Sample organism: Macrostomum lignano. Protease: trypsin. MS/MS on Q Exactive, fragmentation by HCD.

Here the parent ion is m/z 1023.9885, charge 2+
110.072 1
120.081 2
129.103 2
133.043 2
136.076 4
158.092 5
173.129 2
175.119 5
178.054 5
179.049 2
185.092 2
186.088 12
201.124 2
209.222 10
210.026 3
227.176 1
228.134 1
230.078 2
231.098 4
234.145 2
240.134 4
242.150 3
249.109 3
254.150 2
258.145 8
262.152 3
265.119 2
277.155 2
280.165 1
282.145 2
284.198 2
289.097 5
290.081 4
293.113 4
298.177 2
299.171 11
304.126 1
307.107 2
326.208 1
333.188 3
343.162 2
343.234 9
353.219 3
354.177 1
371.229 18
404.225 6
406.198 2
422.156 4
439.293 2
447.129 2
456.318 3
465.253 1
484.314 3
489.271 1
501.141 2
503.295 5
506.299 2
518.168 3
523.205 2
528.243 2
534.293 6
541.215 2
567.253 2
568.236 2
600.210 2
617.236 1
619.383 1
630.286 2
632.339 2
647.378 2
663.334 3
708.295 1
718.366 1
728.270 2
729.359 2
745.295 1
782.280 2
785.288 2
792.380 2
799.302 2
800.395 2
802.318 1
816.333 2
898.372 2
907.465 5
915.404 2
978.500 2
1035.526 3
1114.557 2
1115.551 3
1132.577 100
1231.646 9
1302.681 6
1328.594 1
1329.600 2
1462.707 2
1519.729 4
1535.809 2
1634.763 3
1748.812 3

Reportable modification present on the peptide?
Yes, namely carbamidomethylation on C7.

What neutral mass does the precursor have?
The m/z less the proton mass (1.00728), all multiplied by 2, is 2045.962 Da.

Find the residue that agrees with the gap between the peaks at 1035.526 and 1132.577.
Difference 97.051, in line with proline (P) (residue mass 97.053).

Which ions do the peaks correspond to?
immonium F at 120.08, immonium C(cam) at 133.04, a2 at 158.09, y1 at 175.12, b2 at 186.09, int IN at 228.13, int ND at 230.08, int VAA at 242.15, int VPG at 254.15, y2 at 262.15, b3-NH3 at 282.15, int GC(cam)A at 289.10, b3 at 299.17, y3 at 333.19, int IND at 343.16, int PGAGA at 354.18, y4 at 404.23, int NDGC(cam) at 447.13, y5 at 503.30, b5 at 528.24, b6-H2O at 567.25, b6-NH3 at 568.24, y6 at 632.34, b7-NH3 at 728.27, b7 at 745.30, b8-NH3 at 799.30, b8 at 816.33, b9-NH3 at 898.37, y9 at 907.47, b9 at 915.40, y10 at 978.50, y11 at 1035.53, y12-H2O at 1114.56, y12-NH3 at 1115.55, y12 at 1132.58, y13 at 1231.65, y14 at 1302.68, y15 at 1462.71, y16 at 1519.73, y17 at 1634.76, y18 at 1748.81

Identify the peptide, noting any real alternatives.
#1 NAINDGC(cam)AVPGAGAFEVAASR | high

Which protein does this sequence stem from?
Methionine aminopeptidase 2 (A0A1I8FXI6), residues 863 to 883; number of other genes with the same peptide: 4.

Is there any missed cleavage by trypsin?
Missed sites: 0.

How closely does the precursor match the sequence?
The deviation from the calculated m/z of 1023.9867 is +1.7 ppm.

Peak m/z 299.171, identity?
Ion b3 is the peak at m/z 299.171: the first 3 residues (NAI), charge 1+.